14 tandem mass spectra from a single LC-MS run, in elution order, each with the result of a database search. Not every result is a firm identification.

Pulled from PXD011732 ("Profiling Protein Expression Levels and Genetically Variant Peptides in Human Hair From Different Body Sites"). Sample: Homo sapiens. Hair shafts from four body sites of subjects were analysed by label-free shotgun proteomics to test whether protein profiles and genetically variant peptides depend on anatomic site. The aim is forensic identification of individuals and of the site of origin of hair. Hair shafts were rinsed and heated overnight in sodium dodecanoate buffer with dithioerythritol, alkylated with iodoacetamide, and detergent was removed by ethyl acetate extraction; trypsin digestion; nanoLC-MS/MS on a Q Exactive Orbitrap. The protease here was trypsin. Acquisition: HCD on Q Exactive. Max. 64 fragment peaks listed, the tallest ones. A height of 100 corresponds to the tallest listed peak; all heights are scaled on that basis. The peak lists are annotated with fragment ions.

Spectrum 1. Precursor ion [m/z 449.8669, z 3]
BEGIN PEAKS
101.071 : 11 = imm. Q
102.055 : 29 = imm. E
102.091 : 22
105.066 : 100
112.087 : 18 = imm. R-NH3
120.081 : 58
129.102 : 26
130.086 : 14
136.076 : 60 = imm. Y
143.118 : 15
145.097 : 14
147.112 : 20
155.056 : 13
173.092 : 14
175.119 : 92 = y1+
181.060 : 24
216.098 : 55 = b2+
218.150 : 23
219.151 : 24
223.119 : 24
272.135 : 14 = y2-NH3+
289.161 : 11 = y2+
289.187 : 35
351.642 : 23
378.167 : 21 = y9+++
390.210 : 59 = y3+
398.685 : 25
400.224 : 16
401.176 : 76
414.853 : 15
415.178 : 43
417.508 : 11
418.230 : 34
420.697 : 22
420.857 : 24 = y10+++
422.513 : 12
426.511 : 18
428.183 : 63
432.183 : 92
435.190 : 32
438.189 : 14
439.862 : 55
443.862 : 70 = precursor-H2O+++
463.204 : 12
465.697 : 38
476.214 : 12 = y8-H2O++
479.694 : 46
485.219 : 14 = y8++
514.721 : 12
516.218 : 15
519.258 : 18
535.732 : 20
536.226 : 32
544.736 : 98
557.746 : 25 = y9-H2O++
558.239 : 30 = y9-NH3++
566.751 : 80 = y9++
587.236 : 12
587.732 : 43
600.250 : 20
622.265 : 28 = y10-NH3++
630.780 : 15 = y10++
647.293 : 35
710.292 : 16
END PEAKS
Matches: {"SQYEALVETNR + a calcium ion in place of two protons (+37.947 Da) (site open)": 0.90}

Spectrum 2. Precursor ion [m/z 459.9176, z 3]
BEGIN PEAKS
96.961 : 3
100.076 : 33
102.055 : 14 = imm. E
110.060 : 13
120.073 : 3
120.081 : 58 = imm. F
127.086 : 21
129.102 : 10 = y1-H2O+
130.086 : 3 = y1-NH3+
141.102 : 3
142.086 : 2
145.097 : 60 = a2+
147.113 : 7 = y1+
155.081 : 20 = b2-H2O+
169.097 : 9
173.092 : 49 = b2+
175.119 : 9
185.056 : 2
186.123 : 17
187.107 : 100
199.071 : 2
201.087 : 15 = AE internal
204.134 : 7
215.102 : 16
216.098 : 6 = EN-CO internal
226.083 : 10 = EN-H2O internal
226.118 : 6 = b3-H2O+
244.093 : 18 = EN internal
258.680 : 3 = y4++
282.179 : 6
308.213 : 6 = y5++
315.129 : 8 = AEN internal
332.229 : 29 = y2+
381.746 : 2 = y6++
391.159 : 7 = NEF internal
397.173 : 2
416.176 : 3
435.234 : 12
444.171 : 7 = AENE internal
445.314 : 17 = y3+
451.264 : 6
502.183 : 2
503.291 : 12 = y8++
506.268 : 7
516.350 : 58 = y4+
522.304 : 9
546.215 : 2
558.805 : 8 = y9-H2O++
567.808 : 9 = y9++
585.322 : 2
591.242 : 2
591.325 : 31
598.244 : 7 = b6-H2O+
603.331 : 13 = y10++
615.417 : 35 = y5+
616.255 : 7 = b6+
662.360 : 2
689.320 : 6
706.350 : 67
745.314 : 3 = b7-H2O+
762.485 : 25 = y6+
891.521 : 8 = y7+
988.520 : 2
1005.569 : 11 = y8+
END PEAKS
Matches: {"TAAENEFVALK[Carbamidomethyl]K": 0.65, "TAAENEFVALKK[Carbamidomethyl]": 0.10, "other": 0.25}
The fragments leave the site open.

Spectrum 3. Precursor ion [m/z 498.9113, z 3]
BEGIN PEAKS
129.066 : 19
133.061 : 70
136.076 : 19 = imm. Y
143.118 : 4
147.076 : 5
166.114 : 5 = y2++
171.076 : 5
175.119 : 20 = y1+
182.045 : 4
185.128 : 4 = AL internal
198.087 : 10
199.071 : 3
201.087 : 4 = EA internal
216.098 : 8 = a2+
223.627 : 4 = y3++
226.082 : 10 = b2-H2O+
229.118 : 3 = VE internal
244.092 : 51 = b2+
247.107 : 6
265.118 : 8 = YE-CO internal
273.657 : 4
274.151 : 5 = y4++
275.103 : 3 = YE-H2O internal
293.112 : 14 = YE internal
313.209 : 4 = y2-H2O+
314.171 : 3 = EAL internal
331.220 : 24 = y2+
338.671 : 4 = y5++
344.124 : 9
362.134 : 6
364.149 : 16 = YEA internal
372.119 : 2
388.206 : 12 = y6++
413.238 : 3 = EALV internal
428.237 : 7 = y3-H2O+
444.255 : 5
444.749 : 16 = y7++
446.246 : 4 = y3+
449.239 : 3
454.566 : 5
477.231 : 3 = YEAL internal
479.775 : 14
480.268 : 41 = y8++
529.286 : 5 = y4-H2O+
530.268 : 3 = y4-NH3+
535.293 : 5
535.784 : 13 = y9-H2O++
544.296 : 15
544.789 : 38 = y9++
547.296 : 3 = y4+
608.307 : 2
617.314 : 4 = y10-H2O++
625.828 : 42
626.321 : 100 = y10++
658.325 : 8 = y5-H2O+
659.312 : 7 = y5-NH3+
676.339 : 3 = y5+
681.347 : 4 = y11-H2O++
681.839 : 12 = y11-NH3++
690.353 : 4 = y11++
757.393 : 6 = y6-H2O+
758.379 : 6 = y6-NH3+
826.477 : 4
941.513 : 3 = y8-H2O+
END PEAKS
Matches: {"N[Deamidated]QYEALVETN[Deamidated]RR": 0.95}
Formula: C62H99N19O24; Calculated mass: 1493.7110 Da; Mass error: +0.7 ppm; Share of listed intensity explained: 68%

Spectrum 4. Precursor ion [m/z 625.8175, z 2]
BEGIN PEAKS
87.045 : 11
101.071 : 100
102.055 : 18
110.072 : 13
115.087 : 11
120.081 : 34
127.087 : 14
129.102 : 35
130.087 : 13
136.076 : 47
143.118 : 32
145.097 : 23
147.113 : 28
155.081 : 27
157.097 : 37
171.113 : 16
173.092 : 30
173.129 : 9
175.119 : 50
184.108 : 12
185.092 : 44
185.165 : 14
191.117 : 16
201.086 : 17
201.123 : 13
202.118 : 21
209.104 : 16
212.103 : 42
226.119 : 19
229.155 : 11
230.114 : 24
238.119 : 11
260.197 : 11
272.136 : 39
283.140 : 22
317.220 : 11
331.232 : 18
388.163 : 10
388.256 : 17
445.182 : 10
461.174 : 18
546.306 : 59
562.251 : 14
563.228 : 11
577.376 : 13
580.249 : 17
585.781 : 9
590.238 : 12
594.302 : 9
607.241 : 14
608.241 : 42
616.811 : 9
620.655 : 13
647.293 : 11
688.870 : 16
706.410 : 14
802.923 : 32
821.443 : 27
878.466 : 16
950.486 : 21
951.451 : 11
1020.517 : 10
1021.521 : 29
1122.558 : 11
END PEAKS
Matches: unassigned

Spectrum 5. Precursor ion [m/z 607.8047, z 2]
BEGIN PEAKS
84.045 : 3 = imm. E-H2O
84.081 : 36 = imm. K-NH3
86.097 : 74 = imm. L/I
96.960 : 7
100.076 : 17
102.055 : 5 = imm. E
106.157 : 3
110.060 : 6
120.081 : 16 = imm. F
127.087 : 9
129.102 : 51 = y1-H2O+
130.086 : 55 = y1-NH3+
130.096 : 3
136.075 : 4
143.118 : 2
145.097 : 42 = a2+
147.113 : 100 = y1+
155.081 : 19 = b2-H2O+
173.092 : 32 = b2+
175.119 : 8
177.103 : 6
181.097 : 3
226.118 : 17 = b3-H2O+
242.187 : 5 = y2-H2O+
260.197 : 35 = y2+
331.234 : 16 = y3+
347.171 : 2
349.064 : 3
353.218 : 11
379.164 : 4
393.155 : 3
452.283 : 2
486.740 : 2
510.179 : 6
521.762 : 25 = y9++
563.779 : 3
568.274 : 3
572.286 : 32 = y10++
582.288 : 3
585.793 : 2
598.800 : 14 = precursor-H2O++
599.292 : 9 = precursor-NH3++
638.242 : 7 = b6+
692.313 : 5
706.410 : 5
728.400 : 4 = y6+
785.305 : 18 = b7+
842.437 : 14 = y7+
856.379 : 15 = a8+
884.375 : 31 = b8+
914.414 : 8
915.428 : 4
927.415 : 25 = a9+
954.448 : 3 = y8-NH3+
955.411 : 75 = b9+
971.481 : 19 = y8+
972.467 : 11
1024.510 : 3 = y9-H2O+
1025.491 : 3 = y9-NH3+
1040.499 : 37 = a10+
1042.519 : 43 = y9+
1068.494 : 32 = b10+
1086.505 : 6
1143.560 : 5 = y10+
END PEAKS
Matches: {"ATAENEFVALK + a sodium ion in place of a proton (+21.982 Da) (site open)": 0.90}

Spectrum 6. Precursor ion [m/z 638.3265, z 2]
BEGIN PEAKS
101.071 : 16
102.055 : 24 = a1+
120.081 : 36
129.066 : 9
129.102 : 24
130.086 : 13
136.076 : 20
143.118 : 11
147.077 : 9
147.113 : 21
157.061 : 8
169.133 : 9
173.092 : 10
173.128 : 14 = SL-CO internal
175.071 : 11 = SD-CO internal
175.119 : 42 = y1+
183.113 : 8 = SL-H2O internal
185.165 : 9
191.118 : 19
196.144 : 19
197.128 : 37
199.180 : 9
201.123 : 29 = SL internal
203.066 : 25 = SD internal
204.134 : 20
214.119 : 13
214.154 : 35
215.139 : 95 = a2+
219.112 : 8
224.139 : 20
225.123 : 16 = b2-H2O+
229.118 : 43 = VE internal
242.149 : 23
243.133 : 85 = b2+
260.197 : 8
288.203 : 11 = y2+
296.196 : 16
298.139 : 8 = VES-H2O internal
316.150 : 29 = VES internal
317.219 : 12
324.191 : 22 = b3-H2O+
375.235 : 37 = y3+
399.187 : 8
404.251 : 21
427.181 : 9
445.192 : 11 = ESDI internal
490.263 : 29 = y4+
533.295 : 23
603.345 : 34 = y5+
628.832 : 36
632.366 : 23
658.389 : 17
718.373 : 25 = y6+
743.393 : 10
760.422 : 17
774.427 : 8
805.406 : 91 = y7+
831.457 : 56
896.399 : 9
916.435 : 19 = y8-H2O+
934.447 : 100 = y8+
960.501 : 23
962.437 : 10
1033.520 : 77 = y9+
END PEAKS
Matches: {"Q[Deamidated]LVESDIN[Deamidated]SLR": 0.90, "QLVESDIN[Deamidated]SLR via the M+1 peak": 0.10}
Either deamidation, or the instrument picked a heavier isotope.
Formula: C53H90N14O22; Calculated mass: 1274.6354 Da; Mass error: +2.4 ppm; Share of listed intensity explained: 56%

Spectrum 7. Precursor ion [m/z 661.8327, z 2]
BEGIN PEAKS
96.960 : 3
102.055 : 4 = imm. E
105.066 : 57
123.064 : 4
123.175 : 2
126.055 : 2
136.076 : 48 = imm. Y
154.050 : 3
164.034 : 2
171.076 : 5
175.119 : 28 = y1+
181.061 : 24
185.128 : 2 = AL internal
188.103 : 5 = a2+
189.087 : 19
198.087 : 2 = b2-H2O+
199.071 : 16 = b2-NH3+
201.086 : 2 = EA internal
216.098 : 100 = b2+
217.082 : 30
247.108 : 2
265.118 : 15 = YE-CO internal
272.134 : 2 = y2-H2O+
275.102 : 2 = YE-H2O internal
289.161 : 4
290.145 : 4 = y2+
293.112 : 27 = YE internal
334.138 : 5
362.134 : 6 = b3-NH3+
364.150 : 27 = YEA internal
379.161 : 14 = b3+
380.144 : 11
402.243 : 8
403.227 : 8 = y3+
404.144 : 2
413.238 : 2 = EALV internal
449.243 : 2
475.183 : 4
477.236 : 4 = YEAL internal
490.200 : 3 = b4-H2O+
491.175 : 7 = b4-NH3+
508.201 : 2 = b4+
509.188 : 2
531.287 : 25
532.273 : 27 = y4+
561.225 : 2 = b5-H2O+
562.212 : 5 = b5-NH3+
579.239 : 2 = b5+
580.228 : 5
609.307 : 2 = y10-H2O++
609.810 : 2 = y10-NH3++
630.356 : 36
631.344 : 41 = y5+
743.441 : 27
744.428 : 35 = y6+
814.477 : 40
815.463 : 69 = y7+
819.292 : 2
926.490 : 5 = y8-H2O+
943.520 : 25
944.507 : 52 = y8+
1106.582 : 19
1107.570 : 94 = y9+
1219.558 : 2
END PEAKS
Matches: {"SQYEALVEIN[Deamidated]R": 0.60, "other": 0.40}

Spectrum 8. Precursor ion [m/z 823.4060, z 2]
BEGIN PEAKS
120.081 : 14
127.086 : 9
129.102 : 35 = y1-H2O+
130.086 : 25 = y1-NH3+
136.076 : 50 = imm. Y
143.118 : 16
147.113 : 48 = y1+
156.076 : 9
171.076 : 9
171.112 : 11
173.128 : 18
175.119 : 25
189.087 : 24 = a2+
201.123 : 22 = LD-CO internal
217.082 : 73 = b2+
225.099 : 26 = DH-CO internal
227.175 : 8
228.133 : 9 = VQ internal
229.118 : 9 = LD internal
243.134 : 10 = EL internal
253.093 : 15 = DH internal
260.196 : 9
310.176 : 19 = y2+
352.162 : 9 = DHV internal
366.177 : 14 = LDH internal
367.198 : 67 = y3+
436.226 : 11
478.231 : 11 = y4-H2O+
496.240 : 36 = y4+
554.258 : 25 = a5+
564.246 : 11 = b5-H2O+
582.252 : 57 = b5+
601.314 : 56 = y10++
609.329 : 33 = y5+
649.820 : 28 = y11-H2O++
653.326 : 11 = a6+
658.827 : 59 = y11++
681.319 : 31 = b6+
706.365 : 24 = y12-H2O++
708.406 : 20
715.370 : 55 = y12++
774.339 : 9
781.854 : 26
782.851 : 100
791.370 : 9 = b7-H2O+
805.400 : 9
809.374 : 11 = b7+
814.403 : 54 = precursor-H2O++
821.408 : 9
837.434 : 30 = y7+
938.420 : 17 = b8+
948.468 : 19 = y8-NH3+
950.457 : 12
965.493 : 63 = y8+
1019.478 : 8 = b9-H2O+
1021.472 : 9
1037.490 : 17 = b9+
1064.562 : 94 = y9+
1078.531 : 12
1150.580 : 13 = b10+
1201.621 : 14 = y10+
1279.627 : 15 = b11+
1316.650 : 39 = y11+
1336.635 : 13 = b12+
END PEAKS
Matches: {"SELDHVQEVLEGYK": 0.99}
Formula: C72H112N18O26; Calculated mass: 1644.7995 Da; Mass error: -1.3 ppm; Share of listed intensity explained: 79%; Specificity: one end was not made by the enzyme

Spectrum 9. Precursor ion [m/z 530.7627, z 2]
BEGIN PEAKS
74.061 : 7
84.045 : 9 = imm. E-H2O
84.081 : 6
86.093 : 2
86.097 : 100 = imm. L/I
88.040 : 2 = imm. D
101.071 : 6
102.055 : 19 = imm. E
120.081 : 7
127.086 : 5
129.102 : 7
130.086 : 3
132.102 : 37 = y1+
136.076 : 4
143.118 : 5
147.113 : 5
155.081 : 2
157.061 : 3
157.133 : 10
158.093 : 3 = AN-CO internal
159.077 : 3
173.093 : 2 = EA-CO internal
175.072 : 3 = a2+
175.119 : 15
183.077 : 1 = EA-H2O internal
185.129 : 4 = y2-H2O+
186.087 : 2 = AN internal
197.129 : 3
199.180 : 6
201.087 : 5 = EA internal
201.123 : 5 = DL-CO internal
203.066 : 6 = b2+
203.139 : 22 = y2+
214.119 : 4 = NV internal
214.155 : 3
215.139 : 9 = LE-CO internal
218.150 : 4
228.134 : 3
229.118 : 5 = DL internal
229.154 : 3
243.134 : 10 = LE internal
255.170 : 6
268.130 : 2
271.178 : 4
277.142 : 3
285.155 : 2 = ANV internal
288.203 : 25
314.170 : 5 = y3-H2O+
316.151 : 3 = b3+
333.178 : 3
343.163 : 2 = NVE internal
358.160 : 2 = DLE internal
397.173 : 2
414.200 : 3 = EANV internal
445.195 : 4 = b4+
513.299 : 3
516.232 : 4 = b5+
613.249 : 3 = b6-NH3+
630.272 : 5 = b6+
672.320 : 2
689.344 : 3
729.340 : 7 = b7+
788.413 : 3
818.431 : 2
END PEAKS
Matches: {"SDLEANVEAL": 0.99}
Formula: C44H73N11O19; Calculated mass: 1059.5084 Da; Mass error: +2.3 ppm; Share of listed intensity explained: 63%; Specificity: one end was not made by the enzyme

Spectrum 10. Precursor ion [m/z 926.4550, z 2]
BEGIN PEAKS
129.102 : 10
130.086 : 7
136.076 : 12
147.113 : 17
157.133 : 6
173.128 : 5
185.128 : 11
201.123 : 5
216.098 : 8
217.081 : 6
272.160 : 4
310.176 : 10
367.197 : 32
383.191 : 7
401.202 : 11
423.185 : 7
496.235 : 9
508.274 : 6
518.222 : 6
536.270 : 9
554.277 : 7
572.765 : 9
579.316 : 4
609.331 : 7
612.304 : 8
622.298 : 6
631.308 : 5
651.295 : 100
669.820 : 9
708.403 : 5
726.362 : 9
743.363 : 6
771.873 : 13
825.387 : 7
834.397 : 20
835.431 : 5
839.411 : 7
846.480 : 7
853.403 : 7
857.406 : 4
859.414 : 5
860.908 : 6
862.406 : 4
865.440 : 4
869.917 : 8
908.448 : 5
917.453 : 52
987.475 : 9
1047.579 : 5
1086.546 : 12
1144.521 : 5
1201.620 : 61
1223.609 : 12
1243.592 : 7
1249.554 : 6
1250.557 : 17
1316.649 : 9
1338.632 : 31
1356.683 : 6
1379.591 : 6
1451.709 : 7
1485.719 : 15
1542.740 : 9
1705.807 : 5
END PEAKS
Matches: unassigned

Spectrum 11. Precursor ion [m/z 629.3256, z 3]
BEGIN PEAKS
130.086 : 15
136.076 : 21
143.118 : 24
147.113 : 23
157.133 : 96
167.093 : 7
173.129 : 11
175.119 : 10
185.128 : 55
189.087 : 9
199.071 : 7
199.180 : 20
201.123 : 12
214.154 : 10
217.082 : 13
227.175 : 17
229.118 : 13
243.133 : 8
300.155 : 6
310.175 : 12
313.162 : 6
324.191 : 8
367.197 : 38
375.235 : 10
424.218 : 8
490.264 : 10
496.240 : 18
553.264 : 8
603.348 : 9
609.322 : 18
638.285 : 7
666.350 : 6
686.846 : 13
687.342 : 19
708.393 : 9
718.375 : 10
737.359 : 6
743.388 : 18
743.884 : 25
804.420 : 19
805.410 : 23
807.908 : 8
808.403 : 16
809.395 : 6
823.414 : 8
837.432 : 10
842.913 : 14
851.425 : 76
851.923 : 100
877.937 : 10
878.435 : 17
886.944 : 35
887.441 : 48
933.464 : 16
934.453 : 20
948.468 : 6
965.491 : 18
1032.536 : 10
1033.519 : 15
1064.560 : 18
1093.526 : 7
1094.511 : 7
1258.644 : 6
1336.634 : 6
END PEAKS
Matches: not identified

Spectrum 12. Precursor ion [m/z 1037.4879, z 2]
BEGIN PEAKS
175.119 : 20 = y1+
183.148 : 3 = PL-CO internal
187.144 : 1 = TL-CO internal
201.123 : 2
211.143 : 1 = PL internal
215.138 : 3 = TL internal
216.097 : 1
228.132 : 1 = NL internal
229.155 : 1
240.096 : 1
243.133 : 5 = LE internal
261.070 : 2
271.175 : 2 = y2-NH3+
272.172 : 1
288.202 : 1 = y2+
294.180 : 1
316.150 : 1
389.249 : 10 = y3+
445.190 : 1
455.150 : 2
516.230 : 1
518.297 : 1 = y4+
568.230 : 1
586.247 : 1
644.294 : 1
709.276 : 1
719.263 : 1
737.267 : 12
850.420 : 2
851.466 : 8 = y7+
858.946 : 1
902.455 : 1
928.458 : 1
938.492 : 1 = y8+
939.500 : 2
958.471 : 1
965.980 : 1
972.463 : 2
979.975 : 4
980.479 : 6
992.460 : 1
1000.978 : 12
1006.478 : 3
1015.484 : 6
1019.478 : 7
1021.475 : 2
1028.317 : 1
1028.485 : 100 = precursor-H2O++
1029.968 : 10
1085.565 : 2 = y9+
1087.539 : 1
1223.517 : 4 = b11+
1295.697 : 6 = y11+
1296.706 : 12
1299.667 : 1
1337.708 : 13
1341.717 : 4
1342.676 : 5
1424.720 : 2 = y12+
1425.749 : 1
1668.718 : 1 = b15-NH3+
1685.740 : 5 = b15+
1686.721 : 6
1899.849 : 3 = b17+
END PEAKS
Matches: {"CCESNLEPLFSGYIETLR": 0.99}
Formula: C90H140N22O30S2; Calculated mass: 2072.9547 Da; Mass error: +3.1 ppm; Share of listed intensity explained: 56%

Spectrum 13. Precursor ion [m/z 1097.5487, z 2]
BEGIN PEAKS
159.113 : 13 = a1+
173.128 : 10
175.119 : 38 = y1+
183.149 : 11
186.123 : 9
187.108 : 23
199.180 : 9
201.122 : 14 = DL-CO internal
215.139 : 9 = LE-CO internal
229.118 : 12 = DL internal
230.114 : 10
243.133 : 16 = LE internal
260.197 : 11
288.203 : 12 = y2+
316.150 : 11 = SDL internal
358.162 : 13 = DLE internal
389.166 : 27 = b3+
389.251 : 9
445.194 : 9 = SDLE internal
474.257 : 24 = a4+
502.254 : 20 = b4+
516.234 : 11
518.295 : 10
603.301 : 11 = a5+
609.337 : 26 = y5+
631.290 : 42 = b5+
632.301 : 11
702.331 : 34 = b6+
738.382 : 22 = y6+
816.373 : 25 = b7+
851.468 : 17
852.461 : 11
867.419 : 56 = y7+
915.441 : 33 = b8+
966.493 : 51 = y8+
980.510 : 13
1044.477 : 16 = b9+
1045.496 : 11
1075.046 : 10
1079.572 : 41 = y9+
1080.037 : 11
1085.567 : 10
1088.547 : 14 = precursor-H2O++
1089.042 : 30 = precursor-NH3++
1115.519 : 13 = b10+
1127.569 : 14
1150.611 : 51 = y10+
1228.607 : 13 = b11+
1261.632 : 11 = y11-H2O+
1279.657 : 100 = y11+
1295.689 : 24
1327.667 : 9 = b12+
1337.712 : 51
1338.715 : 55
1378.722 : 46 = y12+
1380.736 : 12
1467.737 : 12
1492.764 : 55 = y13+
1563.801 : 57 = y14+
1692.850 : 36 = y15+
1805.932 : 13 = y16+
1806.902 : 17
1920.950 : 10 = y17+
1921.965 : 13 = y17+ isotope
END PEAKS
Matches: {"K[Carboxymethyl]SDLEANVEALVEESSFLR": 0.75, "other": 0.25}

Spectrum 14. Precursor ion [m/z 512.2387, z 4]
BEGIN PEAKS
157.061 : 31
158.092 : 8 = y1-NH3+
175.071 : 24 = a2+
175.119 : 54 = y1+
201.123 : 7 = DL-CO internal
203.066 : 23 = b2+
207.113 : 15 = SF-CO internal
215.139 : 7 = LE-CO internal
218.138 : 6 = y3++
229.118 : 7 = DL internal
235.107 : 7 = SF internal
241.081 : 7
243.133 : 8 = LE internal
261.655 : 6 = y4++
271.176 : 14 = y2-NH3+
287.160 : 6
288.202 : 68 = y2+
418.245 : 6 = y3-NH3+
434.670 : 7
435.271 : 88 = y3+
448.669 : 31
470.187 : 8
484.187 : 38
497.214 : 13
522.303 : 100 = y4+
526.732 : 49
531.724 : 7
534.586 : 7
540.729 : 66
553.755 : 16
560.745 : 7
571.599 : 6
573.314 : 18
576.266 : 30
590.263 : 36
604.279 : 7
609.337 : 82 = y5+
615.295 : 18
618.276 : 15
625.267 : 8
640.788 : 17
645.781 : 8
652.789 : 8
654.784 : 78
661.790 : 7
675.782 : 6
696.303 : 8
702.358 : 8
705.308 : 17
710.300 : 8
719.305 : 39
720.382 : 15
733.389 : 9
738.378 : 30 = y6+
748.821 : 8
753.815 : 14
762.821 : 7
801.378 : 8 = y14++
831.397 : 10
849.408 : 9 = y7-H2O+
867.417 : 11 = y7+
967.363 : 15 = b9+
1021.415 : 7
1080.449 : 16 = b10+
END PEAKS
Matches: {"SDLEANVEALVEESSFLR plus a calcium ion in place of two protons (+37.947 Da), site not determined": 0.90}